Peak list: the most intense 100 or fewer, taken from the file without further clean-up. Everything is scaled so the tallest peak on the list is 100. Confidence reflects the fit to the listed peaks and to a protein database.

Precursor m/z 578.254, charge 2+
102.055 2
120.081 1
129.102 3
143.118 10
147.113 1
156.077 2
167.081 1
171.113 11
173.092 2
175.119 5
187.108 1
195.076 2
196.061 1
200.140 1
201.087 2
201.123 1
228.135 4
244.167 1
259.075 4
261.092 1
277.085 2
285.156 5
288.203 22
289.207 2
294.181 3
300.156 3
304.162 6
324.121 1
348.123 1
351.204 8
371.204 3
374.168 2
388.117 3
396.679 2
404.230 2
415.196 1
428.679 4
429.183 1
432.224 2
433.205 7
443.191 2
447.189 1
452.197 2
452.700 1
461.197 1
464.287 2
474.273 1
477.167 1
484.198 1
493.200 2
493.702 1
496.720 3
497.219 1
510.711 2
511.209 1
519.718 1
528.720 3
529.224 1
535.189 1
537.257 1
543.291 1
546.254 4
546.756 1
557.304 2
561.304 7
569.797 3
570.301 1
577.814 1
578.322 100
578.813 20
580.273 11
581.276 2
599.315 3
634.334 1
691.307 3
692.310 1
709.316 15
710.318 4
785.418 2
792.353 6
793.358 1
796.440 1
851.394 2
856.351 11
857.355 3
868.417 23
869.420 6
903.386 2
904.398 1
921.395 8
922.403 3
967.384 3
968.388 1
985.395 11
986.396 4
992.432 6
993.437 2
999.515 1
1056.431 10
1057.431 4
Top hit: VAEM[+15.9949]EFEER 0.99
Elemental formula: C48H74N12O19S
Share of listed intensity explained: 40%
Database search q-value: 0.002
Specificity: one end was not made by the enzyme
Stretches of unproven order: none
Fragment matches:
175.119,y1 +R
304.162,y2 +E
433.205,y3 +E
580.273,y4 +F
709.316,y5 +E
856.351,y6 +M[+15.9949]
428.679,y6(2+)
985.395,y7 +E
493.200,y7(2+)
1056.431,y8 +A
528.720,y8(2+)
171.113,b2 +VA
300.156,b3 +E
447.189,b4 +M[+15.9949]
415.196,y3-18
691.307,y5-18
792.353,y6-64
396.679,y6-64(2+)
921.395,y7-64
967.384,y7-18
484.198,y7-18(2+)
992.432,y8-64
496.720,y8-64(2+)
519.718,y8-18(2+)
143.118,a2
546.254,prec-64(2+)
348.123,int(AEM[+15.9949])
477.167,int(AEM[+15.9949]E)
102.055,immonium E
120.081,immonium F
429.183,y6(2+) iso1
493.702,y7(2+) iso1
497.219,y8-64(2+) iso1
529.224,y8(2+) iso1
546.756,prec-64(2+) iso1
581.276,y4 iso1
692.310,y5-18 iso1
710.318,y5 iso1
793.358,y6-64 iso1
857.355,y6 iso1
922.403,y7-64 iso1
968.388,y7-18 iso1
986.396,y7 iso1
993.437,y8-64 iso1
1057.431,y8 iso1

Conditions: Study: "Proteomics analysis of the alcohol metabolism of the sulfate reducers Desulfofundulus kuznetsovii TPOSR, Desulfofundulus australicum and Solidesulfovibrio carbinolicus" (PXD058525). Sample details: organism: Desulfofundulus kuznetsovii; strain: TPOSR; material: cells; genotype: wild type; treatment: electron donor: lactate (control); dose: 20 mM; time: mid-exponential phase; setting: 55 °C. The enzyme used for digestion was trypsin. Run on Orbitrap Exploris 480, fragmented with HCD.